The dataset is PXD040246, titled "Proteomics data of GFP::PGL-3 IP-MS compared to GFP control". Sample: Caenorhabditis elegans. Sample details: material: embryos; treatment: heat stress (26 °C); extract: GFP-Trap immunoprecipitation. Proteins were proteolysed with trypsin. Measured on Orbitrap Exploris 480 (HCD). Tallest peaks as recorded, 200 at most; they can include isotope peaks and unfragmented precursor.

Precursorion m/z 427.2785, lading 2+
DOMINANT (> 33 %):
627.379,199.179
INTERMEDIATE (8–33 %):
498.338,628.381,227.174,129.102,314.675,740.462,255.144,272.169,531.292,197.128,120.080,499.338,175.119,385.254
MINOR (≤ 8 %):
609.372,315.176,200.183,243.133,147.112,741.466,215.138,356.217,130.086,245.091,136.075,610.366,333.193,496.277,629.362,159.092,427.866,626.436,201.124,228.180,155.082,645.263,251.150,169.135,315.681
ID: LIELLPR
Conf.: 50%
Close rivals: LLELLPR (confidence 50%)
Mass alone cannot separate the I and L versions.
Neutral mass: 852.542 Da
Fragment annotation, taking the likeliest candidate:
627.379: y5
199.179: a2
498.338: y4
628.381: y5 isotope
227.174: b2
740.462: y6
255.144: y2-NH3
272.169: y2
499.338: y4 isotope
175.119: y1
385.254: y3
609.372: y5-H2O
200.183: a2 isotope
243.133: internal IE
741.466: y6 isotope
215.138: internal IE-CO
356.217: b3
228.180: b2 isotope